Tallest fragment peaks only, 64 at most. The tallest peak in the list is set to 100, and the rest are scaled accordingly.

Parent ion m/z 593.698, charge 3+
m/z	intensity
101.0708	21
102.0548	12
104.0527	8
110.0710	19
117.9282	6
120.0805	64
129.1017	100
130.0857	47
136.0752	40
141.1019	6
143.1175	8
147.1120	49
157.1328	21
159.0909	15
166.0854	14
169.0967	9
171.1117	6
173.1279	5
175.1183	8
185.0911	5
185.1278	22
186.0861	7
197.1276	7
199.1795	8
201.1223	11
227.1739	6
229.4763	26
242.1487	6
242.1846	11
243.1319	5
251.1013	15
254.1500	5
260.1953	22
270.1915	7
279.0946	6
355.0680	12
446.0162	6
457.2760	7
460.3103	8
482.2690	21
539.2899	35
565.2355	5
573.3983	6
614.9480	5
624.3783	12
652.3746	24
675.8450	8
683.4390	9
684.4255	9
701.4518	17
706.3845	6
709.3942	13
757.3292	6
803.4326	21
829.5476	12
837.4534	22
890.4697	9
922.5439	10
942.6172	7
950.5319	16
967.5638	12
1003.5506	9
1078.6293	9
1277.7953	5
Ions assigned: 147.1120 is y1 +K, 260.1953 is y2 +L, 460.3103 is y4 +SI, 573.3983 is y5 +L, 701.4518 is y6 +Q, 829.5476 is y7 +K, 270.1915 is b2 +RL, 482.2690 is b4 +PD, 539.2899 is b5 +G, 652.3746 is b6 +I, 709.3942 is b7 +G, 837.4534 is b8 +Q, 950.5319 is b9 +L, 1078.6293 is b10 +K, 129.1017 is y1-H2O, 130.0857 is y1-NH3, 242.1846 is y2-H2O, 683.4390 is y6-H2O, 684.4255 is y6-NH3, 175.1183 is b3-H2O^2, 624.3783 is a6, 922.5439 is a9, 457.2760 is int. KQLS, 101.0708 is imm Q
Peptide: RLPDGIGQLKQLSILK, probability 0.99
PTMs: none | Theoretical neutral mass: 1778.0778 Da | Explained intensity: 51% | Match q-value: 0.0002 | From protein: Protein scribble homolog (SCRIB, Q14160) | Protein positions: 257-272 | Neutral mass: 1778.072 Da

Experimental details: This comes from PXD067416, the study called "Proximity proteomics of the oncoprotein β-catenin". The sample originates from Homo sapiens. Experimental condition: strain: HEK293T; material: cells, streptavidin pull-down of biotinylated proteins; treatment: biotin; dose: 500 µM biotin; time: 0.5 h biotin labelling; medium: DMEM with 10% fetal bovine serum. The enzyme used for digestion was trypsin. Mass spectrometer LTQ Orbitrap Velos, fragmentation HCD.